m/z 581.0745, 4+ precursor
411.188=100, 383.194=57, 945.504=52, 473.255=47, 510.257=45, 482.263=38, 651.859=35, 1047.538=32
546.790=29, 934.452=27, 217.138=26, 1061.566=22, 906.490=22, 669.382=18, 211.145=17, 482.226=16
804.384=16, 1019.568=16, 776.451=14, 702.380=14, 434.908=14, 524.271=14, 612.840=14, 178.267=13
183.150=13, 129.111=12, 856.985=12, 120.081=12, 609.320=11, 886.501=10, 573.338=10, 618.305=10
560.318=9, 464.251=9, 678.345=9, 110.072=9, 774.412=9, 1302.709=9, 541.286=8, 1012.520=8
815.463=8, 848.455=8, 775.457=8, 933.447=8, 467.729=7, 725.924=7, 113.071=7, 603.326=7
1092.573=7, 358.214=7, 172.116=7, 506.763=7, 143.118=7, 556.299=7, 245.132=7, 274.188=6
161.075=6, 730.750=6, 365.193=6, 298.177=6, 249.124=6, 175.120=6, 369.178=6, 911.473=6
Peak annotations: 175.120 (y1) | 541.286 (y4) | 678.345 (y5) | 848.455 (y7) | 945.504 (y8) | 473.255 (y8++) | 1092.573 (y9) | 546.790 (y9++) | 1302.709 (y11) | 651.859 (y11++) | 434.908 (y11+++) | 856.985 (y15++) | 730.750 (y19+++) | 245.132 (b2) | 609.320 (b5) | 906.490 (b8) | 1019.568 (b9) | 464.251 (y8-H2O++) | 217.138 (a2) | 298.177 (internal PSL) | 358.214 (internal PLF) | 365.193 (internal NIH) | 110.072 (immonium H) | 120.081 (immonium F)
Best candidate: MLNIHPSLLPLFPGLHTHQR
ID confidence: near certain
Chemical formula: C107H169N31O25S; Theoretical neutral mass: 2320.2627 Da; Explained intensity: 36%; Bond coverage: 11 of 19; Protein match: Phosphoribosylglycinamide formyltransferase (purN, Q2KA46); Residues: 91-110; Measured neutral mass: 2320.269 Da
Probably mixed in: GMTLLLVTHDVSLANR, 3+, precursor 580.65. Ions: 560.318 (y5) | 774.412 (y7) | 911.473 (y8) | 1012.520 (y9)

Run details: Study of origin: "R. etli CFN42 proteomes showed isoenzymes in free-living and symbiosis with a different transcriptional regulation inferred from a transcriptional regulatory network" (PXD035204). The sample originates from Rhizobium etli CFN 42. Conditions of this sample: strain: CFN42; material: free-living cells; setting: free-living culture; time: 6 h growth; medium: minimal medium with ammonium chloride and succinate. Digested with trypsin. Spectra were recorded on LTQ using HCD fragmentation.